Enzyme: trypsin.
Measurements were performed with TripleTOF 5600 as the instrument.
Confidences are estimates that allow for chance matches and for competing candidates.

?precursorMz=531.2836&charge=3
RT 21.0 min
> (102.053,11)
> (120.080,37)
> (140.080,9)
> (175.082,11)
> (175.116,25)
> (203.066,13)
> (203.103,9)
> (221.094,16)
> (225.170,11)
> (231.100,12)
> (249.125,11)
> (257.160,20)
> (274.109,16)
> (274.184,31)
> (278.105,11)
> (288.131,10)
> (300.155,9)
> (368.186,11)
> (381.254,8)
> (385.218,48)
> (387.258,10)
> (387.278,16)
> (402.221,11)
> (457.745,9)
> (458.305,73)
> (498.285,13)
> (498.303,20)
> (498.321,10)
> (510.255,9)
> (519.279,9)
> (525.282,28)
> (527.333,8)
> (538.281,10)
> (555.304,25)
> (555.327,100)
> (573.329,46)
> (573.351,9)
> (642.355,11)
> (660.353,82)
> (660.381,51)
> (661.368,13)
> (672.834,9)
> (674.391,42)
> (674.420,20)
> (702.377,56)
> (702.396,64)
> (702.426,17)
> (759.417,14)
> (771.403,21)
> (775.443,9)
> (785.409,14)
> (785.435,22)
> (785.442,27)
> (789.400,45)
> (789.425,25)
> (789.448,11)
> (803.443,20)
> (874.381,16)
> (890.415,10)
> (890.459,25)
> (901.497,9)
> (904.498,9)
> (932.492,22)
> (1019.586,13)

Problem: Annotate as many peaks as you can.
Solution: 102.053 is imm. E; 120.080 is imm. F; 175.116 is y1; 203.066 is internal SD; 203.103 is internal TE-CO; 231.100 is internal TE; 249.125 is internal FT; 257.160 is y2-NH3; 274.184 is y2; 300.155 is internal DAL; 368.186 is b3-NH3; 385.218 is b3; 387.278 is y3; 402.221 is b7^2; 457.745 is b8-H2O^2; 458.305 is y4; 498.303 is b4; 510.255 is b9^2; 519.279 is y9^2; 525.282 is precursor-H2O^3; 527.333 is a5; 538.281 is b5-NH3; 555.327 is b5; 573.329 is y5; 642.355 is y6-H2O; 660.381 is y6; 674.391 is a6; 702.396 is b6; 771.403 is y7-H2O; 775.443 is a7; 785.435 is b7-H2O; 789.400 is y7; 803.443 is b7; 890.459 is y8; 904.498 is a8; 932.492 is b8

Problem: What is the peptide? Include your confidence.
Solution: RLDLGFTESDALVR
Probability correct: 99%

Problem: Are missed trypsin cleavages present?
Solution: 1 left uncut: after R1.

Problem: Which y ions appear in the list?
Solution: y1, y2, y3, y4, y5, y6, y7, y8 and y9.

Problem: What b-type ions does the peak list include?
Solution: b3, b4, b5, b6, b7, b8 and b9.

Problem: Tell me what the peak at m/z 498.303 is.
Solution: That peak, m/z 498.303, is b4: the first 4 residues (RLDL), charge 1+.